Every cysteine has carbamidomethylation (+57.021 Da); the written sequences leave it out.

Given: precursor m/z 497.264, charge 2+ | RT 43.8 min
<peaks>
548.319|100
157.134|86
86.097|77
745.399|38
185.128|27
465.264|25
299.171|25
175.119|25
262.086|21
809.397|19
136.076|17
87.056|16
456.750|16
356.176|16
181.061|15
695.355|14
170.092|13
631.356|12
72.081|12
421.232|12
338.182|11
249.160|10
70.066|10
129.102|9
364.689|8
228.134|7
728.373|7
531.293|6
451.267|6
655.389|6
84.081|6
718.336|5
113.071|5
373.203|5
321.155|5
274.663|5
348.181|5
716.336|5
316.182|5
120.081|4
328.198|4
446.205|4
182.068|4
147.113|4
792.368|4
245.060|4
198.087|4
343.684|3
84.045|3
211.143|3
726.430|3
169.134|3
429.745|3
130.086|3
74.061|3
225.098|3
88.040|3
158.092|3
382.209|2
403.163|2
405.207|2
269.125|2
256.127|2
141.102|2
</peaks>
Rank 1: ALNM[+15.9949]PLYR - 0.99
Molecular formula: C44H72N12O12S; Monoisotopic mass: 992.5113 Da; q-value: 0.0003; Taxon: Segatella baroniae; Observed mass: 992.513 Da; Order not shown by the fragments: A1-L2
Assignments:
548.32	y4
157.13	a2
86.10	imm(L/I)
745.40	y6-CH4SO
185.13	b2
465.26	p-CH4SO²⁺
299.17	b3
175.12	y1
262.09	internal NM[+15.9949]
809.40	y6
136.08	imm(Y)
87.06	imm(N)
695.36	y5
631.36	y5-CH4SO
338.18	y2
70.07	imm(P)
228.13	internal LN
531.29	y4-NH3
451.27	y3
373.20	y6-CH4SO²⁺
321.16	y2-NH3
274.66	y4²⁺
348.18	y5²⁺
316.18	y5-CH4SO²⁺
446.21	b4
792.37	y6-NH3
211.14	internal PL
158.09	y1-NH3
382.21	b4-CH4SO
405.21	y6²⁺

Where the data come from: The sample was sourced from Segatella baroniae B14. Sample details: strain: B14; material: cells; medium: M2-B. Proteins were digested with trypsin. Run on Q Exactive HF, fragmented with HCD.